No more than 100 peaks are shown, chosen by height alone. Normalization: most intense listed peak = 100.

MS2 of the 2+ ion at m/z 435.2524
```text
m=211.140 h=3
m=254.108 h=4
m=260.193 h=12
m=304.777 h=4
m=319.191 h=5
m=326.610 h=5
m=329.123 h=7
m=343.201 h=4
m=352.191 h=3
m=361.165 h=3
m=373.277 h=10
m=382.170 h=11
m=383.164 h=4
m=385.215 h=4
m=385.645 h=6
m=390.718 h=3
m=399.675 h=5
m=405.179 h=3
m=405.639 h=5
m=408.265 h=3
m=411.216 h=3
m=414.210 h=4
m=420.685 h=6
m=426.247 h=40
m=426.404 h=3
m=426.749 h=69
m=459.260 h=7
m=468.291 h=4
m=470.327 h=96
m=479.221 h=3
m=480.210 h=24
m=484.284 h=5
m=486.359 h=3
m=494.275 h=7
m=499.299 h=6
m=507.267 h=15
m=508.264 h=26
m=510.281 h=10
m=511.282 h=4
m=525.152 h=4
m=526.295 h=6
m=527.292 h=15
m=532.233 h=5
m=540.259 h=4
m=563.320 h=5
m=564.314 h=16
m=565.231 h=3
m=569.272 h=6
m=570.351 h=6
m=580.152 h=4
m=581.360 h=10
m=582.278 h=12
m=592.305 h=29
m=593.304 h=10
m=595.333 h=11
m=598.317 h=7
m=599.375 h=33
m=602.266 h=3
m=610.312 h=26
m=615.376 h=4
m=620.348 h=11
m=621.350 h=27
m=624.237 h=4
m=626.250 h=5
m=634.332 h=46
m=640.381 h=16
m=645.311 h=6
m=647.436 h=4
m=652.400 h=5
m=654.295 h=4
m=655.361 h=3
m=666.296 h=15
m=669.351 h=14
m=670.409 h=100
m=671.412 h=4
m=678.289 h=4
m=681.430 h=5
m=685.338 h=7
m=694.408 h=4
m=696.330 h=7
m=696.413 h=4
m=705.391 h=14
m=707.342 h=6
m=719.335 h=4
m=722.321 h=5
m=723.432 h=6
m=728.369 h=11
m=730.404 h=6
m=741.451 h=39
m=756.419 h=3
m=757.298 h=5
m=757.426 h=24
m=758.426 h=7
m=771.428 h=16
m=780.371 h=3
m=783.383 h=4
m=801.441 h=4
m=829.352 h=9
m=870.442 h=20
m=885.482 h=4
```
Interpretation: QAAEPLLK
How sure: high
Calculated monoisotopic mass: 868.5018 Da; Explained intensity: 48%; Protein: Uncharacterized protein (PDIGIT_LOCUS1688, A0A9W4U5R1); Protein positions: 125-132; Species: Periconia digitata; Measured neutral mass: 868.490 Da; Peptide ends: one end was not made by the enzyme
Assigned peaks:
670.41  y6
470.33  y4
426.75  parent-17^2+
426.25  parent-18^2+
741.45  y7
599.38  y5
592.31  b6-18
610.31  b6
480.21  b5-17
705.39  b7-18
260.19  y2
382.17  b4-18
581.36  y5-18
373.28  y3
593.30  b6-18 M+1
723.43  y7-18
652.40  y6-18
671.41  y6 M+1
254.11  b3-17
479.22  b5-18
211.14  internal-PL

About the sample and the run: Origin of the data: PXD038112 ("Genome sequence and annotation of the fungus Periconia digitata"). Sampled organism(s): Periconia digitata. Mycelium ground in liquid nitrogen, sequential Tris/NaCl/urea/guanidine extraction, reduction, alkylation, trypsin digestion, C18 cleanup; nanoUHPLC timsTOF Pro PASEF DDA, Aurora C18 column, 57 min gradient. Enzyme: trypsin. For these measurements the instrument was timsTOF Pro.